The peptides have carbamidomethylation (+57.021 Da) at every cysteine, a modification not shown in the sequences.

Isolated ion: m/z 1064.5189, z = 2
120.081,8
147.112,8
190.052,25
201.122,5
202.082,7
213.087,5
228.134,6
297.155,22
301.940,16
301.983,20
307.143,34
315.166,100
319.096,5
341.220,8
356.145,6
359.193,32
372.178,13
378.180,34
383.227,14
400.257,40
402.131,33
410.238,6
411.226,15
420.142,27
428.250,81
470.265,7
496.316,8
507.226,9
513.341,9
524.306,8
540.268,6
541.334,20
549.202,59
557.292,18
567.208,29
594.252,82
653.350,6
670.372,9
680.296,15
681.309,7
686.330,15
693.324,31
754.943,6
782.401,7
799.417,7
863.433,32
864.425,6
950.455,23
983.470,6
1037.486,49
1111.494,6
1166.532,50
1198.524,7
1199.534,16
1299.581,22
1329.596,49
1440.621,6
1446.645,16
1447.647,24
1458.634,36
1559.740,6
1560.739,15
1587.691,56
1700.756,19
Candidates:
1. ISNLLEEYESSGLVSEACK (90%)
Modifications: only the fixed ones
Theoretical neutral mass: 2127.0042 Da
Explained intensity: 64%
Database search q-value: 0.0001
Fragment ions:
mz,ion
147.11,y1
201.12,b2
202.08,SN internal
228.13,NL internal
297.16,b3-H2O
307.14,y2
315.17,b3
341.22,NLL internal
372.18,LEE internal
378.18,y3
400.26,a4
410.24,b4-H2O
411.23,b4-NH3
428.25,b4
507.23,y4
513.34,a5
524.31,b5-NH3
541.33,b5
594.25,y5
653.35,b6-NH3
670.37,b6
693.32,y6
782.40,b7-NH3
799.42,b7
863.43,y8
950.46,y9
1037.49,y10
1166.53,y11
1329.60,y12
1440.62,y13-H2O
1458.63,y13
1587.69,y14
1700.76,y15

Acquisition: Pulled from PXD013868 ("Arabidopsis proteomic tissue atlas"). The origin of the sample is Arabidopsis thaliana. Experimental condition: strain: Columbia-0; genotype: wild type. Digest: trypsin. Instrument: Q Exactive HF, HCD.